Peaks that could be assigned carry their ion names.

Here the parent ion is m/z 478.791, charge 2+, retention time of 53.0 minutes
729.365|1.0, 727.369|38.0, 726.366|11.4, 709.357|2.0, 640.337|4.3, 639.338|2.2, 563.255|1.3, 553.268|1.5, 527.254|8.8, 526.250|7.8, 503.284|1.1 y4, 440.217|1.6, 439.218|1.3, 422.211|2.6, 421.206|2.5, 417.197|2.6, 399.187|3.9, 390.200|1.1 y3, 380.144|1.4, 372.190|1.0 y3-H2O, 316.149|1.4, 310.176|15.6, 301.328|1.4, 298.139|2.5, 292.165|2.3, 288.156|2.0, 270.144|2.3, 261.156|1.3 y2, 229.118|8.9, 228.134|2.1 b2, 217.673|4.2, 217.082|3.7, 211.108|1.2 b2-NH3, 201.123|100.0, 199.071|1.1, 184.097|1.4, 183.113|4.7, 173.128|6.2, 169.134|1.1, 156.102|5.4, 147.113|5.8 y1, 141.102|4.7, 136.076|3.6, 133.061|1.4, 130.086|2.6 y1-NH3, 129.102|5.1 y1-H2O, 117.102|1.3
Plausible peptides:
* VQILIENK: 85%
Mods: none | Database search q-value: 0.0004 | Observed mass: 955.567 Da
Likely also present: DISLSEYK, 2+, precursor 477.74. Ions: b2 229.118, y2 310.176, b3 316.149, y3 439.218, y4 526.250, y5 639.338, y6 726.366

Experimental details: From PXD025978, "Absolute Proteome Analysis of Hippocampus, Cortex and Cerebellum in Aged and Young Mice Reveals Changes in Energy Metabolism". Sample organism: Mus musculus. The digesting enzyme was trypsin. Fragment spectra were generated by HCD and measured on Q Exactive HF.